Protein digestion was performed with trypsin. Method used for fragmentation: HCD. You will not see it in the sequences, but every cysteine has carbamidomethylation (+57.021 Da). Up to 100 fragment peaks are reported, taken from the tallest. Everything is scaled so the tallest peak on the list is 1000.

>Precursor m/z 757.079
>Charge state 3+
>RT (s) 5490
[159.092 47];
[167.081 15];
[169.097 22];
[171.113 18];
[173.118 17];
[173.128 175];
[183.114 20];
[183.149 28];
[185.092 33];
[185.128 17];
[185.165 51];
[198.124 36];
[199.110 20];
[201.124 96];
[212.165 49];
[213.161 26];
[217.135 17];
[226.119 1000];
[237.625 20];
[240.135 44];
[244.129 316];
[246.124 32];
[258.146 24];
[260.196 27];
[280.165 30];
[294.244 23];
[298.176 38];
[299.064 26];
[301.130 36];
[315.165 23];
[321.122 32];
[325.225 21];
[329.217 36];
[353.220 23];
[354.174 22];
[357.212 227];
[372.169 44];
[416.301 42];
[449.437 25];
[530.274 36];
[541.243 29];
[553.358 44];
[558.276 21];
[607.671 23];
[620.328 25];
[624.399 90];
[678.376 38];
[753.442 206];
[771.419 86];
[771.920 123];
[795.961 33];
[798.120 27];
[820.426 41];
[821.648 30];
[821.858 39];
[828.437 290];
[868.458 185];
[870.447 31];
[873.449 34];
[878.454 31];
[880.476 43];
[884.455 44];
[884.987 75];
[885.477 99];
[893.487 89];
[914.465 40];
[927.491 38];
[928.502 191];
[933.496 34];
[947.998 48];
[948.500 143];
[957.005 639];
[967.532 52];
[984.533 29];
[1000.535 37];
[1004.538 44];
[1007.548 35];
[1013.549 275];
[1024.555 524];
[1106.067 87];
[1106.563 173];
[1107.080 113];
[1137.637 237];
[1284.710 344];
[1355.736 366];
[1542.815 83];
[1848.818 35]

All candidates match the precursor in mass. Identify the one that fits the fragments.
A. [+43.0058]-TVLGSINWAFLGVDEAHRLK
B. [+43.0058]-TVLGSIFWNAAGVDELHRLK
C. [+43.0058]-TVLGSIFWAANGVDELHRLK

Answer: A
b and y ions matched to peaks: 21 for A, 11 for B and 10 for C.

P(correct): 99%
Annotated peaks:
- b2-H2O, 226.119
- y17++, 957.005
- y9, 1024.555
- y12, 1355.736
- y11, 1284.710
- b2, 244.129
- y14++, 828.437
- y18++, 1013.549
- y10, 1137.637
- b3, 357.212
- y6, 753.442
- y16++, 928.502
- y7, 868.458
- internal SI-CO, 173.128
- y17-NH3++, 948.500
- y13++ isotope, 771.920
- internal SI, 201.124
- y5, 624.399
- y13++, 771.419
- y15++, 884.987
- y8, 967.532
- internal VL-CO, 185.165
- y17-H2O++, 947.998
- imm W, 159.092
- internal NWA, 372.169
- internal LGS-H2O, 240.135
- y4, 553.358
- y18-H2O++, 1004.538
- y3, 416.301
- b8, 914.465
- y12++, 678.376
- a3, 329.217
- internal NW, 301.130
- y2, 260.196
- internal VL, 213.161
- internal LGS, 258.146
- internal SIN, 315.165
- internal SI-H2O, 183.114
- internal LG, 171.113